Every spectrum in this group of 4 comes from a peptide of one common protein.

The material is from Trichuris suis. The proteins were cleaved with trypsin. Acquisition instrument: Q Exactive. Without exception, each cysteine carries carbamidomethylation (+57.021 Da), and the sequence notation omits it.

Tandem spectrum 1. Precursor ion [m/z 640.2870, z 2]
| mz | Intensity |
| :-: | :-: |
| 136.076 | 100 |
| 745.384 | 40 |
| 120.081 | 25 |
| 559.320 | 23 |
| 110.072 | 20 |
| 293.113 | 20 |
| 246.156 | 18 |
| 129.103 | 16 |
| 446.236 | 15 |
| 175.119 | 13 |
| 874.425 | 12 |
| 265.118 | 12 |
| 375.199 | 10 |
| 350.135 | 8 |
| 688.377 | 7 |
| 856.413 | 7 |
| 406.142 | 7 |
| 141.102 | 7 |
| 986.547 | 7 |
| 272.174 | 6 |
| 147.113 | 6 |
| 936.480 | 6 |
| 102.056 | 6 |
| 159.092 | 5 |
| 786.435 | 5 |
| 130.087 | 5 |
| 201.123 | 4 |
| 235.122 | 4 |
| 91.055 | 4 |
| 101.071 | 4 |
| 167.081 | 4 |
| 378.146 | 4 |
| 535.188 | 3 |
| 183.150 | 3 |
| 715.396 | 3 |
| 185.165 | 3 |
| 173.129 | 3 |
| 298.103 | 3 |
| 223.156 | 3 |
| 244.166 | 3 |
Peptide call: (-17.03)-QMYEGELAEAR 99%
Explained peaks: 136.076 = Imm-Y, 745.384 = y7, 559.320 = y5, 293.113 = int(YE), 246.156 = y2, 446.236 = y4, 175.119 = y1, 874.425 = y8, 265.118 = int(YE-CO), 375.199 = y3, 350.135 = int(YEG), 856.413 = y8-H2O, 406.142 = b3, 102.056 = Imm-E, 101.071 = Imm-Q, 378.146 = a3, 535.188 = b4

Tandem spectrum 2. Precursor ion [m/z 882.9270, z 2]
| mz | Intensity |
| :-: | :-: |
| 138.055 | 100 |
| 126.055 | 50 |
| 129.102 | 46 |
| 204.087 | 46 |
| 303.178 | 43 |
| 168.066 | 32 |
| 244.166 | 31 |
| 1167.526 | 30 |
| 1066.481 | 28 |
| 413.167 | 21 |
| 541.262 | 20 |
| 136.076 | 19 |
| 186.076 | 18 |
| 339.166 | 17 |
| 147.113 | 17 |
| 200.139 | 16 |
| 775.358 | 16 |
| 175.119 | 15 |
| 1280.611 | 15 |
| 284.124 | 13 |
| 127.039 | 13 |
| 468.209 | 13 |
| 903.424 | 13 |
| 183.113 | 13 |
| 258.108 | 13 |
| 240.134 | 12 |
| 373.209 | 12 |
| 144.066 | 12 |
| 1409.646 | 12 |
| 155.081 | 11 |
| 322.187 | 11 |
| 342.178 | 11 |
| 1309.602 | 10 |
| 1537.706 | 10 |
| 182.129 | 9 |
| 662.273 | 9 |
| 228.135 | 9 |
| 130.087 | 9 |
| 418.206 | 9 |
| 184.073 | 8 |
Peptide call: QVQELTYQLEDDQR 99%
Explained peaks: 303.178 = y2, 1167.526 = y9, 1066.481 = y8, 136.076 = Imm-Y, 339.166 = b3-NH3, 200.139 = a2, 775.358 = y6, 175.119 = y1, 1280.611 = y10, 468.209 = b4-NH3, 903.424 = y7, 1409.646 = y11, 1537.706 = y12, 662.273 = y5, 228.135 = b2, 418.206 = y3

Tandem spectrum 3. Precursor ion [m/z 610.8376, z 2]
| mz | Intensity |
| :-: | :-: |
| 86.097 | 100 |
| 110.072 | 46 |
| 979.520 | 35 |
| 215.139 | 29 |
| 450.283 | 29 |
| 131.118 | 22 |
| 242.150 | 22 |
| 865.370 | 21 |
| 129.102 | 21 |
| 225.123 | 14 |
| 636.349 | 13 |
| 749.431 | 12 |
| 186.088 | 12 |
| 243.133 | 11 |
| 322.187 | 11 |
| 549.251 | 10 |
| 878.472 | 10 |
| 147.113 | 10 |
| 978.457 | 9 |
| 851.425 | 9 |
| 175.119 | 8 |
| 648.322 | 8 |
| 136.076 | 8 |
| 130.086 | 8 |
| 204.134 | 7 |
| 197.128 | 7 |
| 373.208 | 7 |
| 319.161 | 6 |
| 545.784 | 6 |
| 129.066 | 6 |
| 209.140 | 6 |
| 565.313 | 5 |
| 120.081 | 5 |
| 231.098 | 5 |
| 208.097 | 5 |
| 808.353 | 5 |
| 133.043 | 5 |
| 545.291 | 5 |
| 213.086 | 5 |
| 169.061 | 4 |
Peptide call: LQTELADFRK 99%
Explained peaks: 86.097 = Imm-L/I, 979.520 = y8, 450.283 = y3, 242.150 = b2, 129.102 = y1-H2O, 225.123 = b2-NH3, 636.349 = y5, 749.431 = y6, 878.472 = y7, 147.113 = y1, 130.086 = y1-NH3, 545.784 = y9-NH3^2, 565.313 = y4, 120.081 = Imm-F, 231.098 = int(TE), 545.291 = y9-H2O^2, 213.086 = int(TE-H2O)
Further peaks fit a co-eluting peptide: EIIGCVTEDGK [z=2] - 204.134 = y2, 243.133 = b2, 319.161 = y3, 549.251 = y5, 648.322 = y6, 808.353 = y7, 865.370 = y8, 978.457 = y9

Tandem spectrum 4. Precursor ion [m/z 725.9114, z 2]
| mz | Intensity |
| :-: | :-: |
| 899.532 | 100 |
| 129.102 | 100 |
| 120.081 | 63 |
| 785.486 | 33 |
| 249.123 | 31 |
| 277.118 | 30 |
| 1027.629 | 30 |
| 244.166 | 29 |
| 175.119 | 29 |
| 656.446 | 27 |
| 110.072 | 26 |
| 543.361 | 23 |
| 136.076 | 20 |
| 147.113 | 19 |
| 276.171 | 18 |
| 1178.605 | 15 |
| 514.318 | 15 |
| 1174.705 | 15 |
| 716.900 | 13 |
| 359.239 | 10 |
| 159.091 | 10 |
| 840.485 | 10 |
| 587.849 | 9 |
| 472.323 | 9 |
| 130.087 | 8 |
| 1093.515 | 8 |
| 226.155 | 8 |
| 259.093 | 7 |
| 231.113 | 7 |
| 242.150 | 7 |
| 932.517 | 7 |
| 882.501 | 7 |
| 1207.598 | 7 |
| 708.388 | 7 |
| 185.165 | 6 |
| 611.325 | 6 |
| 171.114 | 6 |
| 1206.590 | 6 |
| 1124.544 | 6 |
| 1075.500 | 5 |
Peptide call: EFFKNELALAIR 90%
Explained peaks: 899.532 = y8, 120.081 = Imm-F, 785.486 = y7, 249.123 = a2, 277.118 = b2, 1027.629 = y9, 175.119 = y1, 656.446 = y6, 543.361 = y5, 276.171 = int(FK), 514.318 = y9^2, 1174.705 = y10, 716.900 = p-H2O^2, 359.239 = y3, 587.849 = y10^2, 472.323 = y4, 882.501 = y8-NH3

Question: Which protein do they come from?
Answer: Intermediate filament tail domain protein (M513_03707, A0A085NGU4).

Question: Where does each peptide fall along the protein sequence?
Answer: QMYEGELAEAR (157-167), LQTELADFRK (187-196), EFFKNELALAIR (310-321), QVQELTYQLEDDQR (394-407).

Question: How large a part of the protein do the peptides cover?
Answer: 47 of 655 residues covered (7%).